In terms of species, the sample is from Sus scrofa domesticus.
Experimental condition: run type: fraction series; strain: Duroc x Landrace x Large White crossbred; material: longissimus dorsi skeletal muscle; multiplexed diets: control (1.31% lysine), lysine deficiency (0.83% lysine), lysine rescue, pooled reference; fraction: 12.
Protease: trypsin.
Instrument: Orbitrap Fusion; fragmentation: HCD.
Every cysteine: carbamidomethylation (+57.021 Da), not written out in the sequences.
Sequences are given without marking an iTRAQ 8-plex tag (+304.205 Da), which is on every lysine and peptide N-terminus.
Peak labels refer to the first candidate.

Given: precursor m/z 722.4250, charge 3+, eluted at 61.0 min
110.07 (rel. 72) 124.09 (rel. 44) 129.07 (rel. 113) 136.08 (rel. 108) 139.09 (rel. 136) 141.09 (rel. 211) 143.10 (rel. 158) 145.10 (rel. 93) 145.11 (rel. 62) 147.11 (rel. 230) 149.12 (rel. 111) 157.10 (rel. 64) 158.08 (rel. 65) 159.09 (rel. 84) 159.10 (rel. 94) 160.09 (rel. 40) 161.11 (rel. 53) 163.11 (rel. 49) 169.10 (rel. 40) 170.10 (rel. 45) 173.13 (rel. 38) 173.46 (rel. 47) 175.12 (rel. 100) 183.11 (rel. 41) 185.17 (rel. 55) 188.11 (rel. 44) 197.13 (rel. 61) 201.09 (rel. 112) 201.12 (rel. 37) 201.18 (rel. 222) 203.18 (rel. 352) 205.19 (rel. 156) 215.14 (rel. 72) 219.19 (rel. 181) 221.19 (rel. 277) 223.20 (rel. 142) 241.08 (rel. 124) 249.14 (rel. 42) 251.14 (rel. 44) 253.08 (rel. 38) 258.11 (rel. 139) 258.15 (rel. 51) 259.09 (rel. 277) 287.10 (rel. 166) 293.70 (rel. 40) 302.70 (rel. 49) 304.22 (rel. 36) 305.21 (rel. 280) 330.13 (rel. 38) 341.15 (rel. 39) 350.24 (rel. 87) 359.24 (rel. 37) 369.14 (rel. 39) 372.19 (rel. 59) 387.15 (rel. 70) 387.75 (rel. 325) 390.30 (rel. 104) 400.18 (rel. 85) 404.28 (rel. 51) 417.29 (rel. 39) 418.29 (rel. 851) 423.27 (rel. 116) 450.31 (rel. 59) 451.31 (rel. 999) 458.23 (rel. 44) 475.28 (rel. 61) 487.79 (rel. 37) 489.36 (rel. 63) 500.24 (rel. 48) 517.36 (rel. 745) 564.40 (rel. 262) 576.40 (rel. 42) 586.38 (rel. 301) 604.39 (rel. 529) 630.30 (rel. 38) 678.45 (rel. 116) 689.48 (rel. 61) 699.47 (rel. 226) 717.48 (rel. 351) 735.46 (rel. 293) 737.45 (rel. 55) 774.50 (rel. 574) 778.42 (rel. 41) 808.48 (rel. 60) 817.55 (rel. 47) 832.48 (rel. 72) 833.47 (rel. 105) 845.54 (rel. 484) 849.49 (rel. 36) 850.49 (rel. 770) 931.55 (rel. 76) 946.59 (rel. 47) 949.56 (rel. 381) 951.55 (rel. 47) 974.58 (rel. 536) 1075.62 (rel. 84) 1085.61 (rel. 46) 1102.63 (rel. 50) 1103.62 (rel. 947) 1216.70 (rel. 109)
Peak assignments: 451.31: y1, 564.40: y2, 678.45: y3, 735.46: y4, 850.49: y5, 949.56: y6, 475.28: y6^2, 418.29: b1, 517.36: b2, 604.39: b3, 717.48: b4, 774.50: b5, 845.54: b6, 974.58: b7, 1103.62: b8, 1216.70: b9, 832.48: y5-H2O, 833.47: y5-NH3, 931.55: y6-H2O, 586.38: b3-H2O, 699.47: b4-H2O, 1085.61: b8-H2O, 390.30: a1, 489.36: a2, 576.40: a3, 689.48: a4, 1075.62: a8, 129.07: internal GA, 173.13: internal SI-CO, 183.11: internal SI-H2O, 201.09: internal AE, 201.12: internal SI, 241.08: internal EE-H2O, 258.11: internal GAE, 258.15: internal SIG, 259.09: internal EE, 287.10: internal DGN, 330.13: internal AEE, 387.15: internal GAEE, 400.18: internal DGNL
Match: LVSIGAEEIVDGNLK (prob. 99%)
Modified residues: only the fixed ones
Formula: C82[13C]14H165N23[15N]2O30
Theoretical neutral mass: 2164.2565 Da
Share of listed intensity explained: 66%
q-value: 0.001